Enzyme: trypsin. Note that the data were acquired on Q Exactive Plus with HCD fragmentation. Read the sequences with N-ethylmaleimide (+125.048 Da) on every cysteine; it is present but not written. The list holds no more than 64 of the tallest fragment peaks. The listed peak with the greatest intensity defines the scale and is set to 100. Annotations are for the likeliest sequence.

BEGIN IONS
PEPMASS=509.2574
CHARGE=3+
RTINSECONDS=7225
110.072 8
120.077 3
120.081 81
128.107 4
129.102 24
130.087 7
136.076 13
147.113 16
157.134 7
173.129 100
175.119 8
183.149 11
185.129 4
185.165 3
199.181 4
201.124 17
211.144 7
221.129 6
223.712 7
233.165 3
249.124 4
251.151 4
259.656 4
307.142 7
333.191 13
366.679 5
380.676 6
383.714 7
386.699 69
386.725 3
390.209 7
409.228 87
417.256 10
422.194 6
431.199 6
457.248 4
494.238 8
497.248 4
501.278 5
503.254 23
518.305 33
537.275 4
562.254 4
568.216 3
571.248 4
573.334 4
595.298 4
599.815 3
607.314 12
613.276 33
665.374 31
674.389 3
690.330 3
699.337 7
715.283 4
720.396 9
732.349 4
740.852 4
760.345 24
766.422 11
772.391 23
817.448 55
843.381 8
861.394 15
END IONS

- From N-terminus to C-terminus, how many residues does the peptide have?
  It has 11 residues.

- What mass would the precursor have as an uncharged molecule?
  Multiplying (m/z − 1.00728) by 3 gives a neutral mass of 1524.750 Da.

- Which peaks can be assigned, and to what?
  120.081: Imm-F
129.102: y1-H2O
130.087: y1-NH3
147.113: y1
259.656: y4^2+
307.142: b4^2+
333.191: y5^2+
380.676: b5^2+
383.714: y6^2+
417.256: y3
422.194: b6-H2O^2+
431.199: b6^2+
457.248: y7^2+
501.278: y4-NH3
503.254: parent-H2O^3+
518.305: y4
613.276: b4
665.374: y5
690.330: b10^2+
732.349: a5
760.345: b5
766.422: y6
843.381: b6-H2O
861.394: b6

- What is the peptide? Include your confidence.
  1. CRVEFTFTNRK - confident, 99%

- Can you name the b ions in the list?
  b4, b5, b6 and b10.

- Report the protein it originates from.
  Hepatocyte growth factor-regulated tyrosine kinase substrate (Hrs, Q960X8), residues 167 to 177; the same sequence is also encoded elsewhere (other genes: 1).

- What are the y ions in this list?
  y1, y3, y4, y5, y6 and y7.

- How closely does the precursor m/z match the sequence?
  Computed m/z 509.2575, giving -0.2 ppm error.